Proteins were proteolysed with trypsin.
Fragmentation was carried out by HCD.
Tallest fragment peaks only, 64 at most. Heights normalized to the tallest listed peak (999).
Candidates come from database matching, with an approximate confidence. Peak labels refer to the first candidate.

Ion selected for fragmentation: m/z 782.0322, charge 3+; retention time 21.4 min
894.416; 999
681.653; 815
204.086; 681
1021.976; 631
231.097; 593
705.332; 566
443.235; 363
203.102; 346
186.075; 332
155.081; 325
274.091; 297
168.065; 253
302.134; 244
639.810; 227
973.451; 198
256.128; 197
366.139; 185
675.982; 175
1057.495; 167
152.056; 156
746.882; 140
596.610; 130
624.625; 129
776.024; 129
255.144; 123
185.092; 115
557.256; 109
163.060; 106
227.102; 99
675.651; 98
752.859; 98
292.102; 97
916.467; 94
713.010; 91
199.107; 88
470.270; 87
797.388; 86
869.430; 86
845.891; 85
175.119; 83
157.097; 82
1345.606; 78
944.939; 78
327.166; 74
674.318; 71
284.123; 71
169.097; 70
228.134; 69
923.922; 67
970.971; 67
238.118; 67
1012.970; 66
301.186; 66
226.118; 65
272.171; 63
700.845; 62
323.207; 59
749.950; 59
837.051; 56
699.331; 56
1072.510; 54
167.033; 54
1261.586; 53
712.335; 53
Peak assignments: {"y1": 175.119, "y2": 272.171, "y4": 443.235, "y7": 712.335, "y12 2+": 639.810, "y14 2+": 752.859, "y16 2+": 845.891, "y17 2+": 894.416, "y18 2+": 944.939, "y19 2+": 973.451, "y20 2+": 1021.976, "y20 3+": 681.653, "y21 2+": 1057.495, "y21 3+": 705.332, "b2": 231.097, "b3": 302.134, "b6": 557.256, "y2-NH3": 255.144, "y12-NH3": 1261.586, "y20-H2O 2+": 1012.970, "b3-H2O": 284.123, "a2": 203.102, "prec-H2O 3+": 776.024, "internal-PG": 155.081, "internal-PS-CO": 157.097, "internal-AP": 169.097, "internal-PS": 185.092, "internal-TP": 199.107, "internal-APG": 226.118, "internal-PE": 227.102, "internal-PGT-H2O": 238.118, "internal-PGT": 256.128, "internal-APGT": 327.166}
Interpretation: TEAPGTPEGPEPERPSPGDGNPR 0.99
Calculated mass: 2343.0727 Da | Measured neutral mass: 2343.075 Da | Residues the ladder does not order: T1-E2, E8-G9, P10-E11, P12-S16, P17-D19, G20-N21